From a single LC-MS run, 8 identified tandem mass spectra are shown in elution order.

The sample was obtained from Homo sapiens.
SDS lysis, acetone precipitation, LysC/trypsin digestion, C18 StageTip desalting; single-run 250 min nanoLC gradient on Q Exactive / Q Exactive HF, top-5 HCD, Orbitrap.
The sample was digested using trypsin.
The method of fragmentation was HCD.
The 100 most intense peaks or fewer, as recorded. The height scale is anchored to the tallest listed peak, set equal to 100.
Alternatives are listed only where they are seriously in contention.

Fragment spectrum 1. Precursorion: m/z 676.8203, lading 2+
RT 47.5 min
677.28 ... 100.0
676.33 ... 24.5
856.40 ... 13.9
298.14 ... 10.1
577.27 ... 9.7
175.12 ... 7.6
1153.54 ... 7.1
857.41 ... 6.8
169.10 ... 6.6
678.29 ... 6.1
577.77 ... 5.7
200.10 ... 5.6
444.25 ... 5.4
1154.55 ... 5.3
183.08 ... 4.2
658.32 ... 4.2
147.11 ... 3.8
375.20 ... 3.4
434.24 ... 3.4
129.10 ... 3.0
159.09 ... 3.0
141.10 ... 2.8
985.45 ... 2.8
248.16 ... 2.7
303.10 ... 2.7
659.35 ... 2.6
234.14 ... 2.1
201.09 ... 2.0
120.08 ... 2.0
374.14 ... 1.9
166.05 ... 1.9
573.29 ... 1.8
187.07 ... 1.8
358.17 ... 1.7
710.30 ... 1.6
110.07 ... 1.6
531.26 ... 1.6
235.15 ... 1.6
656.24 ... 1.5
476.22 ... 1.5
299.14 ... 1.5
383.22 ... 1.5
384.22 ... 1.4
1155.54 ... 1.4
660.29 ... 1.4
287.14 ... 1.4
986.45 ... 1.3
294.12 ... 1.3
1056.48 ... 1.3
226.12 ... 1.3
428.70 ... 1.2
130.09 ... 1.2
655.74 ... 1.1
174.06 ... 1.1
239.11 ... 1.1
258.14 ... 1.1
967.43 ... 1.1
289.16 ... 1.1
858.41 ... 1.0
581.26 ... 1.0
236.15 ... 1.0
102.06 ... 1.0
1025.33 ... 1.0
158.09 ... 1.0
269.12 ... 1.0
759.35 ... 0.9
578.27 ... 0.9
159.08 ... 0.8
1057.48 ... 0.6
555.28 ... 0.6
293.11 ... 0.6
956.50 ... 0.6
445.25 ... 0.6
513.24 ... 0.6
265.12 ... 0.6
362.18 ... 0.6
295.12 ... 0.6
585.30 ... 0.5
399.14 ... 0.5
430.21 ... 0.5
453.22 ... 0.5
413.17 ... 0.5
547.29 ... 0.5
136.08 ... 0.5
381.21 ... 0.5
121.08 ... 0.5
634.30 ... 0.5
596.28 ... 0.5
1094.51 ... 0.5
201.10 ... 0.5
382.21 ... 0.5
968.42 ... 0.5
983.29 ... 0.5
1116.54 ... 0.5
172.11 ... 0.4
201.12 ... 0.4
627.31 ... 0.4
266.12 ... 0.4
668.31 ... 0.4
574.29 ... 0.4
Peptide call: AQPAQ(deam)PADEPAEK
Chance of being right: 0.99
Calculated monoisotopic mass: 1351.6256 Da; Stretches of unproven order: A1-Q2, A7-D8, P10-E12
Annotation: 102.06 (imm E) | 129.10 (y1-H2O) | 130.09 (y1-NH3) | 147.11 (y1) | 172.11 (a2) | 183.08 (b2-NH3) | 200.10 (b2) | 201.10 (b2 M+1) | 258.14 (y2-H2O) | 298.14 (PAQ(deam) internal) | 299.14 (PAQ(deam) internal M+1) | 413.17 (Q(deam)PAD internal) | 428.70 (y8^2+) | 444.25 (y4) | 445.25 (y4 M+1) | 555.28 (y5-H2O) | 573.29 (y5) | 574.29 (y5 M+1) | 577.27 (y11^2+) | 577.77 (y11^2+ M+1) | 578.27 (y11^2+ M+2) | 581.26 (PAQ(deam)PAD internal) | 668.31 (precursor-NH3^2+) | 759.35 (y7) | 856.40 (y8) | 857.41 (y8 M+1) | 858.41 (y8 M+2) | 967.43 (y9-H2O) | 985.45 (y9) | 1056.48 (y10) | 1057.48 (y10 M+1) | 1153.54 (y11) | 1154.55 (y11 M+1)

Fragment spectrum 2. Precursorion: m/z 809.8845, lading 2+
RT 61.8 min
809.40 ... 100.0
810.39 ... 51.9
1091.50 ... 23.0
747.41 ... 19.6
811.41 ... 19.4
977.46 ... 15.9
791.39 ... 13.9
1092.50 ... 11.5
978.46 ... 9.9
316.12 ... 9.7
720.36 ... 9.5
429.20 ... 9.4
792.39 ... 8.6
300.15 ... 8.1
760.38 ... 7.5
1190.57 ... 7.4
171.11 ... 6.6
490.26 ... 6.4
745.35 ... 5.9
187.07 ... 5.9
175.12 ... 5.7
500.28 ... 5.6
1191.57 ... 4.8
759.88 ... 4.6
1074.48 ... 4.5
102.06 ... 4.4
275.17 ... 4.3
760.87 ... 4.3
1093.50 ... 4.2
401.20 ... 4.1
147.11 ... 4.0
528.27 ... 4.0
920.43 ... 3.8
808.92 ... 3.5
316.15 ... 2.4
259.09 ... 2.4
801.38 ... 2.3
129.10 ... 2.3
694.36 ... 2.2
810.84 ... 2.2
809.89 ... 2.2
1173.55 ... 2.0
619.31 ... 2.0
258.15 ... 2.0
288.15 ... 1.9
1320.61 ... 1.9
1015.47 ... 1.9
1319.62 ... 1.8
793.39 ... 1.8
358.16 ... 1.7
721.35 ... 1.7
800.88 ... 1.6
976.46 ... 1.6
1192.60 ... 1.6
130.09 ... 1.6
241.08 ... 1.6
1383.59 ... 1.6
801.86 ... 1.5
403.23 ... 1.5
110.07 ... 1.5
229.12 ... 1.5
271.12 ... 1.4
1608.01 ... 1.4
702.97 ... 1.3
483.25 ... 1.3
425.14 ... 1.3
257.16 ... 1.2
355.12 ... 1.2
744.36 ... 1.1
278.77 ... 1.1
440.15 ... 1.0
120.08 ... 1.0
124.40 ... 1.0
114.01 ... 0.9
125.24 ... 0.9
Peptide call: LGEEVNGEATESQQK
Chance of being right: 0.99
Calculated monoisotopic mass: 1617.7482 Da; Stretches of unproven order: L1-G2
Annotation: 102.06 (imm E) | 129.10 (y1-H2O) | 130.09 (y1-NH3) | 147.11 (y1) | 171.11 (b2) | 187.07 (GE internal) | 229.12 (EV internal) | 241.08 (EE-H2O internal) | 257.16 (y2-H2O) | 258.15 (y2-NH3) | 259.09 (EE internal) | 275.17 (y2) | 300.15 (b3) | 316.12 (GEE internal) | 358.16 (EEV internal) | 401.20 (a4) | 403.23 (y3) | 429.20 (b4) | 490.26 (y4) | 500.28 (a5) | 528.27 (b5) | 619.31 (y5) | 720.36 (y6) | 791.39 (y7) | 792.39 (y7 M+1) | 793.39 (y7 M+2) | 800.88 (precursor-H2O^2+) | 801.38 (precursor-NH3^2+) | 920.43 (y8) | 977.46 (y9) | 978.46 (y9 M+1) | 1074.48 (y10-NH3) | 1091.50 (y10) | 1092.50 (y10 M+1) | 1093.50 (y10 M+2) | 1173.55 (y11-NH3) | 1190.57 (y11) | 1191.57 (y11 M+1) | 1319.62 (y12) | 1320.61 (y12 M+1)

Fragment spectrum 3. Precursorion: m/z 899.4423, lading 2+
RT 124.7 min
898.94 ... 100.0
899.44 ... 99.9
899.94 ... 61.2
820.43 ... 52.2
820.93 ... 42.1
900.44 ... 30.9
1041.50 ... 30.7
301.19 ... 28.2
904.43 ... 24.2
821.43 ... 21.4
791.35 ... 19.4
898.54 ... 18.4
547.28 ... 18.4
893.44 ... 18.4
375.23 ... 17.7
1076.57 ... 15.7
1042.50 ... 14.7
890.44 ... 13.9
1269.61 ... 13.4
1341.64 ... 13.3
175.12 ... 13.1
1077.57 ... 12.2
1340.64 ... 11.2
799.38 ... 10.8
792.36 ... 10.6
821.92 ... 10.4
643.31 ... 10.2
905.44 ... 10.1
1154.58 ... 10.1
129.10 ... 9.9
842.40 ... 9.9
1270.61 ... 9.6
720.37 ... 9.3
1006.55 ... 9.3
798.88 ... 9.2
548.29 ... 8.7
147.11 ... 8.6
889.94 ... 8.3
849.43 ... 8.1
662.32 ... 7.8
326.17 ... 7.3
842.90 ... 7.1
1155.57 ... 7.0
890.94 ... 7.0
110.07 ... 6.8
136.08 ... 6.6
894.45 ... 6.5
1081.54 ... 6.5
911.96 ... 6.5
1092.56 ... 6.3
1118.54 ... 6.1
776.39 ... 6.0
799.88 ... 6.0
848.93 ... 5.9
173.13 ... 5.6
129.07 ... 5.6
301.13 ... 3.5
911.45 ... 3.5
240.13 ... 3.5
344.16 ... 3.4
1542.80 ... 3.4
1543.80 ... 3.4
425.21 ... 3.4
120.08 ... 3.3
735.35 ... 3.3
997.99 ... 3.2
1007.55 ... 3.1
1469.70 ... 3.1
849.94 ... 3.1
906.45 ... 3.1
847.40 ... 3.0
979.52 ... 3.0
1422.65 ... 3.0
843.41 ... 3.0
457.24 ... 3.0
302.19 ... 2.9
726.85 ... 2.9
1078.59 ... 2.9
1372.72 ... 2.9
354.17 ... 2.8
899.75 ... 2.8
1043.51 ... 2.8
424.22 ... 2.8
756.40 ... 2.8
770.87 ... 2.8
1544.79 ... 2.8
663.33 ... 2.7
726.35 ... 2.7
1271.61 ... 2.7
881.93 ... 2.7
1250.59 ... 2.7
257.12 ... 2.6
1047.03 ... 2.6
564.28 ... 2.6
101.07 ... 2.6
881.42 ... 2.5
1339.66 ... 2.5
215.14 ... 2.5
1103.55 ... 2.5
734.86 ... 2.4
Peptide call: LSGAQADLHIEDGDSIR at M+1
Chance of being right: 0.90
Calculated monoisotopic mass: 1795.8701 Da; Stretches of unproven order: G3-A4, G13-D14, S15-I16
Annotation: 101.07 (imm Q) | 110.07 (imm H) | 129.07 (GA internal) | 173.13 (a2) | 175.12 (y1) | 240.13 (b3-H2O) | 257.12 (GAQ internal) | 344.16 (SGAQ internal) | 375.23 (y3) | 457.24 (b5) | 547.28 (y5) | 548.29 (y5 M+1) | 643.31 (b7) | 662.32 (y6) | 726.35 (y13-NH3^2+) | 726.85 (y13-NH3^2+ M+1) | 734.86 (y13^2+) | 756.40 (b8) | 791.35 (y7) | 792.36 (y7 M+1) | 798.88 (y15^2+) | 799.38 (y15^2+ M+1) | 799.88 (y15^2+ M+2) | 842.40 (y16^2+) | 842.90 (y16^2+ M+1) | 843.41 (y16^2+ M+2) | 889.94 (precursor-H2O^2+) | 890.44 (precursor-NH3^2+) | 893.44 (b9) | 898.94 (precursor^2+) | 899.44 (precursor^2+ M+1) | 899.94 (precursor^2+ M+2) | 900.44 (precursor^2+ M+3) | 904.43 (y8) | 905.44 (y8 M+1) | 906.45 (y8 M+2) | 1006.55 (b10) | 1007.55 (b10 M+1) | 1041.50 (y9) | 1042.50 (y9 M+1) | 1043.51 (y9 M+2) | 1118.54 (b11-NH3) | 1154.58 (y10) | 1250.59 (b12) | 1269.61 (y11) | 1270.61 (y11 M+1) | 1271.61 (y11 M+2) | 1340.64 (y12) | 1341.64 (y12 M+1) | 1422.65 (b14)

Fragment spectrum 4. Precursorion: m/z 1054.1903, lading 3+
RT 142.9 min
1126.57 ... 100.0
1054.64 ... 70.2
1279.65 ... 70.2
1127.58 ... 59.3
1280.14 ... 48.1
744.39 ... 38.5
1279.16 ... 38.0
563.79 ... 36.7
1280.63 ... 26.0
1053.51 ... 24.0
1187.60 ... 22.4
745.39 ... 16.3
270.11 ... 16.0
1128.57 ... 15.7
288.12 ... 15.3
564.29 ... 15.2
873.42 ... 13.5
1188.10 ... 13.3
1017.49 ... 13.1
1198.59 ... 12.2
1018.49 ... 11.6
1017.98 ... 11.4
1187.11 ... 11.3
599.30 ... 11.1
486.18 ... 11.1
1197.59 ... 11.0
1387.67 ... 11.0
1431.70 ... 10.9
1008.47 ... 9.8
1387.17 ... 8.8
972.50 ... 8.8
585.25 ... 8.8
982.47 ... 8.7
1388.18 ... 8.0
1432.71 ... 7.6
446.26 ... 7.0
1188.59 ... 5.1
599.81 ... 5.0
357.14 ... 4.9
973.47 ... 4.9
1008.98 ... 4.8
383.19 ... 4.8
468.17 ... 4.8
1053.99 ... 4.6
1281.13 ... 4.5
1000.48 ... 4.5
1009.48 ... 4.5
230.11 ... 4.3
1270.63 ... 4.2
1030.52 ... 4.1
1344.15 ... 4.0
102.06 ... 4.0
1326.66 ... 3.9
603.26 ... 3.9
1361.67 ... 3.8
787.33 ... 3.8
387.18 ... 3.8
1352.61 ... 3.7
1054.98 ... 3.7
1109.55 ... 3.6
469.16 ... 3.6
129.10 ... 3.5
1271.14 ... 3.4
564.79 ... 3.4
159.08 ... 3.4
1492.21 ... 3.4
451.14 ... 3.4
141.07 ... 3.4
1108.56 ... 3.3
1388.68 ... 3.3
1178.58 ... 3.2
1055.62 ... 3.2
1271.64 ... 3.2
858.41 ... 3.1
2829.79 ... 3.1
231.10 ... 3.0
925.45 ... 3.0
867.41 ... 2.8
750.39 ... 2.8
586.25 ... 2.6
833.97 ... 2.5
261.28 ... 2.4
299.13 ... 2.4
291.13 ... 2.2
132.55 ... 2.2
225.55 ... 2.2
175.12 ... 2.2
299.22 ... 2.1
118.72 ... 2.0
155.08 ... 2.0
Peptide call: GTEVSEPSPPVRDPEGVTQAPGVEPSNGLEK at M+1
Chance of being right: 0.85
Calculated monoisotopic mass: 3158.5368 Da; Stretches of unproven order: G1-T2, S5-E6, P7-S8, P9-V17, T18-Q19, P21-G22, P25-N27, G28-K31
Annotation: 102.06 (imm E) | 129.10 (y1-H2O) | 141.07 (b2-H2O) | 155.08 (PG internal) | 159.08 (b2) | 230.11 (TQ internal) | 231.10 (TE internal) | 270.11 (b3-H2O) | 288.12 (b3) | 299.13 (PSN internal) | 383.19 (PEGV internal) | 387.18 (b4) | 446.26 (y4) | 563.79 (y11^2+) | 564.29 (y11^2+ M+1) | 564.79 (y11^2+ M+2) | 585.25 (b6-H2O) | 586.25 (b6-H2O M+1) | 599.30 (y12^2+) | 599.81 (y12^2+ M+1) | 603.26 (b6) | 744.39 (y7) | 745.39 (y7 M+1) | 787.33 (b8) | 858.41 (b17-H2O^2+) | 867.41 (b17^2+) | 873.42 (y8) | 972.50 (y9) | 973.47 (b19-NH3^2+) | 1008.47 (b20-H2O^2+) | 1008.98 (b20-H2O^2+ M+1) | 1009.48 (b20-H2O^2+ M+2) | 1017.49 (b20^2+) | 1108.56 (y11-H2O) | 1109.55 (y11-NH3) | 1126.57 (y11) | 1127.58 (y11 M+1) | 1128.57 (y11 M+2) | 1178.58 (y23-NH3^2+) | 1187.11 (y23^2+) | 1187.60 (y23^2+ M+1) | 1188.10 (y23^2+ M+2) | 1197.59 (y12) | 1198.59 (y12 M+1) | 1270.63 (y25-NH3^2+) | 1271.14 (y25-NH3^2+ M+1) | 1271.64 (y25-NH3^2+ M+2) | 1279.16 (y25^2+) | 1279.65 (y25^2+ M+1) | 1280.14 (y25^2+ M+2) | 1387.17 (y27^2+) | 1387.67 (y27^2+ M+1) | 1388.18 (y27^2+ M+2) | 1388.68 (y27^2+ M+3) | 1431.70 (b14-NH3) | 1432.71 (b14-NH3 M+1) | 1492.21 (y29-H2O^2+)

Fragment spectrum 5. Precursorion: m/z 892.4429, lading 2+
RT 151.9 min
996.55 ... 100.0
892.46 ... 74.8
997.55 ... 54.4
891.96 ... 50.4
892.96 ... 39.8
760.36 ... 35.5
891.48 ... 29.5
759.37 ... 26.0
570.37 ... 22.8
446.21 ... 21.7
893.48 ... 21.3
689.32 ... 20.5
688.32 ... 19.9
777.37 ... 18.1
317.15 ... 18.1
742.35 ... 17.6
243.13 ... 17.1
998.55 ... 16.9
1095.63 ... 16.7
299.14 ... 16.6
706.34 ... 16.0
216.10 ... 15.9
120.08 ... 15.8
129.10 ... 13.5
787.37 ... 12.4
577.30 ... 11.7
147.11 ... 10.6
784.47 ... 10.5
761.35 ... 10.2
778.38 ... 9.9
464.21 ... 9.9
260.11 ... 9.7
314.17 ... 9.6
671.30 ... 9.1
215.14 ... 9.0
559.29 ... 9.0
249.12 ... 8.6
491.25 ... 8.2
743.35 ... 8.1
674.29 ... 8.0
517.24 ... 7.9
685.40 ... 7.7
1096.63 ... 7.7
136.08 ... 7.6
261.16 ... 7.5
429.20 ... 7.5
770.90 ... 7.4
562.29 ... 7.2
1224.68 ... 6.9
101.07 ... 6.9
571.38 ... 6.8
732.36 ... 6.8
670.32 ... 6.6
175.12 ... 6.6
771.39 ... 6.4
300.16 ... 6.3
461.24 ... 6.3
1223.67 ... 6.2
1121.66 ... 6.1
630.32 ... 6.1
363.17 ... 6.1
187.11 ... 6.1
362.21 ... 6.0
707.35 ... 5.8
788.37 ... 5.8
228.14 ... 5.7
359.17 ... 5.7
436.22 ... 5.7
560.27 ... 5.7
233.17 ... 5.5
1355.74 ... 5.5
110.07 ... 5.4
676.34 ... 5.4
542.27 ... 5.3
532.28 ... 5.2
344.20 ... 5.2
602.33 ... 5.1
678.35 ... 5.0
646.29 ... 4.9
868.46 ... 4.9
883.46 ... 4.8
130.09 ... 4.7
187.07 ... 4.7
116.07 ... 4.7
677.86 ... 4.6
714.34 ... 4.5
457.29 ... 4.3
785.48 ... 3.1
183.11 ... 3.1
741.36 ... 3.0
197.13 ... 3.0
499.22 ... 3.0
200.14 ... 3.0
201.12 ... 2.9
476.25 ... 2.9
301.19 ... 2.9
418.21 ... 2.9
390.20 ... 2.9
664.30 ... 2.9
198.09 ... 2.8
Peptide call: IEGEMQVPDVDIRGPK at M+1
Chance of being right: 0.85
Runners-up: IEGEMQ(deam)VPDVDIRGPK (0.05)
The extra dalton could be deamidation or an isotope peak.
Calculated monoisotopic mass: 1781.8982 Da; Stretches of unproven order: I1-E2, P8-D9, G14-P15
Annotation for the leading candidate: 101.07 (imm Q) | 129.10 (y1-H2O) | 130.09 (y1-NH3) | 147.11 (y1) | 215.14 (a2) | 243.13 (b2) | 300.16 (b3) | 301.19 (y3) | 359.17 (MQV internal) | 429.20 (b4) | 457.29 (y4) | 570.37 (y5) | 571.38 (y5 M+1) | 677.86 (y12^2+) | 685.40 (y6) | 759.37 (a7) | 770.90 (y14^2+) | 784.47 (y7) | 785.48 (y7 M+1) | 787.37 (b7) | 788.37 (b7 M+1) | 883.46 (precursor-NH3^2+) | 891.96 (precursor^2+) | 892.46 (precursor^2+ M+1) | 892.96 (precursor^2+ M+2) | 996.55 (y9) | 997.55 (y9 M+1) | 998.55 (y9 M+2) | 1095.63 (y10) | 1096.63 (y10 M+1) | 1223.67 (y11) | 1224.68 (y11 M+1)

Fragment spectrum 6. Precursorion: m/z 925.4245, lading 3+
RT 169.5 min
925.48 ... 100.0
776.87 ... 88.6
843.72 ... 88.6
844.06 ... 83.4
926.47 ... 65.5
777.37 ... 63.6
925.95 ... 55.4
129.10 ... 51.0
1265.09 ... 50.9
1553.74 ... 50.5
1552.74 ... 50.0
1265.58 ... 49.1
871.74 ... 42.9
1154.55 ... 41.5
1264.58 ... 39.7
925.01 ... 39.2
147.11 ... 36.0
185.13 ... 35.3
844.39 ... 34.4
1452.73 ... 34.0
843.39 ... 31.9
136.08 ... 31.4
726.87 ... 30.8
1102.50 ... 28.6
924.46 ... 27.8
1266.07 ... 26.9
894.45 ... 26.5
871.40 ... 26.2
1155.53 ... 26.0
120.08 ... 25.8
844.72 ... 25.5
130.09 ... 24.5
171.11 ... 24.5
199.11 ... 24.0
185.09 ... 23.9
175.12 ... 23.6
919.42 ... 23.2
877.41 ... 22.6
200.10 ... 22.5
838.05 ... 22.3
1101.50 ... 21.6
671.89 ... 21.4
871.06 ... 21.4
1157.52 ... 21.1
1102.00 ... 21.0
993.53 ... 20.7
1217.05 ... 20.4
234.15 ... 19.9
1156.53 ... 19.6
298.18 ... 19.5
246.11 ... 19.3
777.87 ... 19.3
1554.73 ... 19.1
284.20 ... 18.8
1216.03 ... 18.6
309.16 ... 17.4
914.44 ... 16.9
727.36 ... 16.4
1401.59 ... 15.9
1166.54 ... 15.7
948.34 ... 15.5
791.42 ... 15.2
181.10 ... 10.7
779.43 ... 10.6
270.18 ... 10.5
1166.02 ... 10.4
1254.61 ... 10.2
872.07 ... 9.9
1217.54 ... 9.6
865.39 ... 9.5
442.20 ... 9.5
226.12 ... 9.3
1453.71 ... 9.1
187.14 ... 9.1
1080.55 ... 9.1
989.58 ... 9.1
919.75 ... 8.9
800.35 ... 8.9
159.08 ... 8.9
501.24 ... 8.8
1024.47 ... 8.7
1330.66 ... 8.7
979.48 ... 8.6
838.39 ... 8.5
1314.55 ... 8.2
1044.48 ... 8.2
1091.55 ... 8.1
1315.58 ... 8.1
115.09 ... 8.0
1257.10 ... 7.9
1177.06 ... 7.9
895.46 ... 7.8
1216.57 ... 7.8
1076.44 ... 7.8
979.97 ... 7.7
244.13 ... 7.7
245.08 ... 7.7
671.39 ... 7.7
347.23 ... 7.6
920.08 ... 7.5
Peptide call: SGTPTQDEMMDKPTSSSVDTMSLLSK at M+1
Chance of being right: 0.90
Calculated monoisotopic mass: 2772.2504 Da; Stretches of unproven order: S1-T3, T5-Q6, D7-E8, M9-K12, P13-T14, T20-L23
Annotation: 129.10 (y1-H2O) | 130.09 (y1-NH3) | 147.11 (y1) | 234.15 (y2) | 246.11 (b3) | 347.23 (y3) | 726.87 (y14^2+) | 779.43 (y7) | 894.45 (y8) | 895.46 (y8 M+1) | 919.42 (precursor-NH3^3+) | 979.48 (y18^2+) | 979.97 (y18^2+ M+1) | 993.53 (y9) | 1080.55 (y10) | 1101.50 (y20^2+) | 1102.00 (y20^2+ M+1) | 1102.50 (y20^2+ M+2) | 1216.03 (y22^2+) | 1254.61 (y12) | 1264.58 (y23^2+) | 1265.09 (y23^2+ M+1) | 1265.58 (y23^2+ M+2) | 1401.59 (b13-NH3) | 1452.73 (y14)

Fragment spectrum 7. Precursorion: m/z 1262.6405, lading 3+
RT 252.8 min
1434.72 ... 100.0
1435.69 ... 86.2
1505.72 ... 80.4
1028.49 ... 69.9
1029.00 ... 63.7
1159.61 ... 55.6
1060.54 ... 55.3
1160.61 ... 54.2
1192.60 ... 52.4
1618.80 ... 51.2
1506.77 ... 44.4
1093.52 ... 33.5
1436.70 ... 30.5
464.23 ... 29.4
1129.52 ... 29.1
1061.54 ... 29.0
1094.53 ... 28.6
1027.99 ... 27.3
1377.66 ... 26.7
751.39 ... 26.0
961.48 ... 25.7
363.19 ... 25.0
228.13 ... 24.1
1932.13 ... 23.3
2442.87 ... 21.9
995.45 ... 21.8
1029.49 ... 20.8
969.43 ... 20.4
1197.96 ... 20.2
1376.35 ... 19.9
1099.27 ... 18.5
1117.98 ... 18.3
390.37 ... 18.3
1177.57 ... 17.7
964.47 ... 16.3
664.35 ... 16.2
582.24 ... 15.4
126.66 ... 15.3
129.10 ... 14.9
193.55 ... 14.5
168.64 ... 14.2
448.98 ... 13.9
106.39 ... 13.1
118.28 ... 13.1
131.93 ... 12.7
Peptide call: VGASNYLQQVVSTFSDMNIILAGGQVDNLSSLTSEK
Chance of being right: 0.90
Calculated monoisotopic mass: 3784.8829 Da; Stretches of unproven order: V1-A3, S4-Q9, S12-I20, G24-Q25, D27-L29, S31-L32, S34-K36
Annotation: 129.10 (a2) | 228.13 (b3) | 363.19 (y3) | 464.23 (y4) | 664.35 (y6) | 751.39 (y7) | 961.48 (b9) | 1060.54 (b10) | 1061.54 (b10 M+1) | 1093.52 (y10) | 1094.53 (y10 M+1) | 1159.61 (b11) | 1160.61 (b11 M+1) | 1192.60 (y11) | 1377.66 (y13) | 1434.72 (y14) | 1505.72 (y15) | 1618.80 (y16)

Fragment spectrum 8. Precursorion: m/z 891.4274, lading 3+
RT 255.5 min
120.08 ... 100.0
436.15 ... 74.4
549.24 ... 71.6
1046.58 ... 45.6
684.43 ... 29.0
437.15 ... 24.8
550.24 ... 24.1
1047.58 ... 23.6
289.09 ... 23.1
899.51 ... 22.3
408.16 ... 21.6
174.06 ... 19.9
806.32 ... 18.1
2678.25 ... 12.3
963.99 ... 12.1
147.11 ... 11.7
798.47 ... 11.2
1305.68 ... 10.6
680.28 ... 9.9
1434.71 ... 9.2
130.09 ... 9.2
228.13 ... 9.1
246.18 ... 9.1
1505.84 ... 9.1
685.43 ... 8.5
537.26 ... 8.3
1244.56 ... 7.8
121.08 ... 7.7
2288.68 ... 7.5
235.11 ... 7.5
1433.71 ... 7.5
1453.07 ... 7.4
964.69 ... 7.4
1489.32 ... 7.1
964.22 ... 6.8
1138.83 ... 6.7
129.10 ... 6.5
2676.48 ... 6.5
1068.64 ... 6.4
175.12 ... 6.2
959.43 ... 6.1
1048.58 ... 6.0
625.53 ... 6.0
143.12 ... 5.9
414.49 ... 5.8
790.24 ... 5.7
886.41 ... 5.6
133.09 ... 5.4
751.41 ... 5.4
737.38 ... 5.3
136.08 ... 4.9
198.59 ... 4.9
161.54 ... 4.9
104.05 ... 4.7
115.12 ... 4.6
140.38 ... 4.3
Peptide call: (ac)-MDFLMSGLAAC(cam)GAC(cam)VFTNPLEVVK
Chance of being right: 0.99
Calculated monoisotopic mass: 2671.2518 Da; Stretches of unproven order: S6-A13, C14-V15, P19-V22
Annotation: 104.05 (imm M) | 120.08 (imm F) | 121.08 (imm F M+1) | 129.10 (y1-H2O) | 130.09 (y1-NH3) | 147.11 (y1) | 174.06 (b1) | 246.18 (y2) | 289.09 (b2) | 408.16 (a3) | 436.15 (b3) | 437.15 (b3 M+1) | 549.24 (b4) | 550.24 (b4 M+1) | 680.28 (b5) | 684.43 (y6) | 685.43 (y6 M+1) | 798.47 (y7) | 806.32 (b7-H2O) | 899.51 (y8) | 1046.58 (y9) | 1047.58 (y9 M+1) | 1048.58 (y9 M+2) | 1305.68 (y11)